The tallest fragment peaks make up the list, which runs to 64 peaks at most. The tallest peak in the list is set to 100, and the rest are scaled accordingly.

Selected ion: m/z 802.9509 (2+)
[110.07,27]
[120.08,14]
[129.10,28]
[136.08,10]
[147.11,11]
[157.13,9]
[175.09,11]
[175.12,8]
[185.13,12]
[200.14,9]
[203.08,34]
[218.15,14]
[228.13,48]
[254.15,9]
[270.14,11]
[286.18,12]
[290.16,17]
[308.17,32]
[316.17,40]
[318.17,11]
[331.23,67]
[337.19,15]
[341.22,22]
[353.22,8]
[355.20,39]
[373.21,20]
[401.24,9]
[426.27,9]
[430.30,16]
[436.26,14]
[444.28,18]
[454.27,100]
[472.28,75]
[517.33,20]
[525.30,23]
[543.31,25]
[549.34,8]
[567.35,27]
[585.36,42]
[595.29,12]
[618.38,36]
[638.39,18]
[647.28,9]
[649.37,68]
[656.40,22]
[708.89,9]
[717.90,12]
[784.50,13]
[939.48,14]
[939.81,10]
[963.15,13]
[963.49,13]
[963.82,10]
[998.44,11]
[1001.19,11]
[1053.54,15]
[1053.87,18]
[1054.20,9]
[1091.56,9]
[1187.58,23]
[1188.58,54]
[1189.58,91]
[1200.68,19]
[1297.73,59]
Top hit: GIHPPVAALVSSIMGR
Estimated confidence: probable
PTMs: none
Theoretical neutral mass: 1603.8868 Da
Precursor error: +0.3 ppm
Intensity explained: 18%
Protein: 6-phosphogluconate dehydrogenase NAD-binding (Amuc_1944, B2UNP1)
Organism: Akkermansia muciniphila
Observed mass: 1603.887 Da
Fragment annotation: immonium H at 110.07, y1 at 175.12, b3-H2O at 290.16, b3 at 308.17, y11-H2O^2 at 543.31, y13^2 at 649.37, y14-H2O^2 at 708.89, y14^2 at 717.90, y12 at 1200.68, y13 at 1297.73

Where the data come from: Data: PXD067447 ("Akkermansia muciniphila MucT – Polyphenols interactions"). Sample species: Akkermansia muciniphila ATCC BAA-835. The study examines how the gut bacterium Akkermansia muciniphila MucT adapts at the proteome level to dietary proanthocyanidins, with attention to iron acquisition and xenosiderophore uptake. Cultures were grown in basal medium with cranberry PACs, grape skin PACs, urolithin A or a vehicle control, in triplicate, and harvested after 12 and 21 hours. The sample: strain: MucT (ATCC BAA-835); material: cells; medium: basal medium; treatment: vehicle control; time: 12 h. enzyme=trypsin. How were the spectra acquired? On Orbitrap Exploris 480, using HCD.